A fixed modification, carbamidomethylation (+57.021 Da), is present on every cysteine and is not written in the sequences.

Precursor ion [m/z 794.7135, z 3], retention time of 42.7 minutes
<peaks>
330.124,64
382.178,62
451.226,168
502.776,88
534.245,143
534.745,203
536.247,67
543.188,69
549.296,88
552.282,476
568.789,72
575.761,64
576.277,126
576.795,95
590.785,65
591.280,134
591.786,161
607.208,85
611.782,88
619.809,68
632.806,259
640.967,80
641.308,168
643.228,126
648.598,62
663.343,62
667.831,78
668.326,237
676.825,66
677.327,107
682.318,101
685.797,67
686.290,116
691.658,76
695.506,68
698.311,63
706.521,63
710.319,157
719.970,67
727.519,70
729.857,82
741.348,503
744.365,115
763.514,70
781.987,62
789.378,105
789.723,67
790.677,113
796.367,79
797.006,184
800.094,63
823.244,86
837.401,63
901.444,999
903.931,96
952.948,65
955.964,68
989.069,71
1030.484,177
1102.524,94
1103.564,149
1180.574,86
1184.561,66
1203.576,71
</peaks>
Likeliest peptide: PPNYHTPPYLTAEPEVTYHR
Match probability: 0.90
Close rivals: n/a
Modified residues: none | Chemical formula: C110H156N28O32 | Cleavages seen: 8 of 19 | Neutral mass: 2381.119 Da | Order not fixed by the main ion series: P1-Y4, H5-T6, P7-Y9, P14-V16, T17-R20
Annotation: 576.277 y4, 901.444 y7, 451.226 y7²⁺, 1030.484 y8, 955.964 y16²⁺, 710.319 b6, 534.245 b9²⁺, 1180.574 b10, 590.785 b10²⁺, 641.308 b11²⁺, 676.825 b12²⁺, 741.348 b13²⁺, 903.931 b16²⁺, 1184.561 y10-H2O, 677.327 b12²⁺ M+1

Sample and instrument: The sample: organism: Macaca fascicularis; material: sperm. Cleavage enzyme: trypsin. Instrument | timsTOF Pro.